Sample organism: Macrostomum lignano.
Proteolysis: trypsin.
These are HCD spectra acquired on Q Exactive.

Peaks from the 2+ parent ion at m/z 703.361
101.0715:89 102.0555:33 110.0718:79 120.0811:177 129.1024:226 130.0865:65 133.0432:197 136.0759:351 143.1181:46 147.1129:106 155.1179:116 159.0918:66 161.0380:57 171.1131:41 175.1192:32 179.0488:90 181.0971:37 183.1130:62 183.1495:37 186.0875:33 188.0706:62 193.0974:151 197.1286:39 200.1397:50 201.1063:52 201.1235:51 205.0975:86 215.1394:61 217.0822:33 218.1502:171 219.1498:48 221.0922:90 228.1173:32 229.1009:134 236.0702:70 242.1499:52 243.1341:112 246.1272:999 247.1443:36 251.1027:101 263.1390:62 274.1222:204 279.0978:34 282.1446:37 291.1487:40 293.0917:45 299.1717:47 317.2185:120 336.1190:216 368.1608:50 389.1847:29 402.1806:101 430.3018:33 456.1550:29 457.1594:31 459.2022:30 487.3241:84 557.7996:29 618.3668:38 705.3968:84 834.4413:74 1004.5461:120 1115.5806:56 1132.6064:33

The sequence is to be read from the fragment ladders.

The precursor is at m/z 703.361, its charge is 2+, and its neutral mass is 1404.707 Da.

With water plus a proton (19.018) as the starting point, the y ladder from the C-terminus reads:
y1 147.1129: +128.0951 = K
y2 218.1502: +71.0373 = A
y3 317.2185: +99.0683 = V
y4 430.3018: +113.0833 = L/I
y5 487.3241: +57.0223 = G
y6 618.3668: +131.0427 = M
y7 705.3968: +87.0300 = S
y8 834.4413: +129.0445 = E
y10 1004.5461: +170.1048 = possibly A + V, or G + L/I
y11 1132.6064: +128.0603 = Q
From the last y ion to the intact peptide (MH+): 273.11 = possibly C(+57.02) + L/I, or S + W

The b-ion series, read from the N-terminus, with a start of 1.007 (one proton):
b2 274.1222: +273.1149 = possibly C(+57.02) + L/I, or S + W
b3 402.1806: +128.0584 = Q
b4 459.2022: +57.0216 = G

The complement of y 834.4413 lies 113.08 from b 459.2022: L/I

What the steps support is [273.1149 Da]QGLESMGLVAK; they leave the rest open. Read L as L or I.

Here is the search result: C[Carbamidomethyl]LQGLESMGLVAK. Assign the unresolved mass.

273.1149 Da is C[Carbamidomethyl]L, whose residues add up to 273.115.
Peptide mass: 1404.711 Da (calculated).

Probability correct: 0.99
Peak labels:
* 147.1129 = y(1)
* 218.1502 = y(2)
* 317.2185 = y(3)
* 430.3018 = y(4)
* 487.3241 = y(5)
* 618.3668 = y(6)
* 705.3968 = y(7)
* 834.4413 = y(8)
* 1004.5461 = y(10)
* 1132.6064 = y(11)
* 274.1222 = b(2)
* 402.1806 = b(3)
* 459.2022 = b(4)
* 129.1024 = y(1)-H2O
* 130.0865 = y(1)-NH3
* 200.1397 = y(2)-H2O
* 201.1235 = y(2)-NH3
* 1115.5806 = y(11)-NH3
* 557.7996 = y(11)-H2O++
* 133.0432 = a(1)
* 246.1272 = a(2)
* 143.1181 = internal GL-CO
* 171.1131 = internal GL
* 186.0875 = internal QG
* 215.1394 = internal LE-CO
* 217.0822 = internal ES
* 242.1499 = internal LQ
* 243.1341 = internal LE
* 299.1717 = internal LQG
* 389.1847 = internal SMGL
* 101.0715 = imm. Q
* 102.0555 = imm. E